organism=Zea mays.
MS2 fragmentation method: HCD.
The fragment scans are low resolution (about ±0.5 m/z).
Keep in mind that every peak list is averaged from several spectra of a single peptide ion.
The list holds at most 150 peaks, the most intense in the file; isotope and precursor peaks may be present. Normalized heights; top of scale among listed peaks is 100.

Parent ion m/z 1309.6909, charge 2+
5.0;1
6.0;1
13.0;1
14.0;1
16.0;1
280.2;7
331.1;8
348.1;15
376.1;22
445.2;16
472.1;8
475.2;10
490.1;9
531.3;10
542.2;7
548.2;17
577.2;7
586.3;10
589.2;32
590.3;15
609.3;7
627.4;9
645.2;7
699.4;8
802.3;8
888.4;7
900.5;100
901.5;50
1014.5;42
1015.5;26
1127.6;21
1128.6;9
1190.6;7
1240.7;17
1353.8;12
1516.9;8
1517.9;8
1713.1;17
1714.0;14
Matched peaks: 475.2 y4 | 589.2 y5 | 900.5 y8 | 1014.5 y9 | 1127.6 y10 | 1240.7 y11 | 1353.8 y12 | 1516.9 y13 | 1713.1 y15 | 348.1 b3 | 331.1 b3-17 | 445.2 b4-18 | 802.3 b7-17 | 888.4 b8-18 | 548.2 a5 | 590.3 y5 isotope | 901.5 y8 isotope | 1015.5 y9 isotope | 1128.6 y10 isotope | 1517.9 y13 isotope | 1714.0 y15 isotope
Putative peptide: SLM[Oxidation]DINESPVYLLLNPTINLSQK (90%)
Modified residues: oxidation on M3
Formula: C116H192N28O38S
Theoretical neutral mass: 2617.3673 Da
Intensity explained: 79%
Bonds covered: 10 of 22
Residues the ladder does not order: S1-M3, D4-S8, P9-V10, P16-I18, L20-K23